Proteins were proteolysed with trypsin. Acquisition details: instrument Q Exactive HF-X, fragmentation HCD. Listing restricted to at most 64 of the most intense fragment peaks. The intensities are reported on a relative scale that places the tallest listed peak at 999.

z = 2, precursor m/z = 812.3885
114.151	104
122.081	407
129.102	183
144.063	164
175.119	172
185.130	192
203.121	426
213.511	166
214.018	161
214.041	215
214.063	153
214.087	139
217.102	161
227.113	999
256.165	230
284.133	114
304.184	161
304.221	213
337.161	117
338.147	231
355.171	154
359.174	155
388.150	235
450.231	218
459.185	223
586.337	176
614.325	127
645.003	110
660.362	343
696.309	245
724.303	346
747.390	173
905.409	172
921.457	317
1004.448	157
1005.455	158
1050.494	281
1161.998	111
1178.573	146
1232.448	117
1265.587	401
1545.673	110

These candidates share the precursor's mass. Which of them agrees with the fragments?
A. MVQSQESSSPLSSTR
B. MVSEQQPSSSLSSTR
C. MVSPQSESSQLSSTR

Answer: A

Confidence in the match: 99%
Labelled peaks: {"203.121": "a_2", "1265.587": "y_12", "660.362": "y_6", "921.457": "y_9", "1050.494": "y_10", "450.231": "y_4", "747.390": "y_7", "175.119": "y_1", "359.174": "b_3", "1178.573": "y_11"}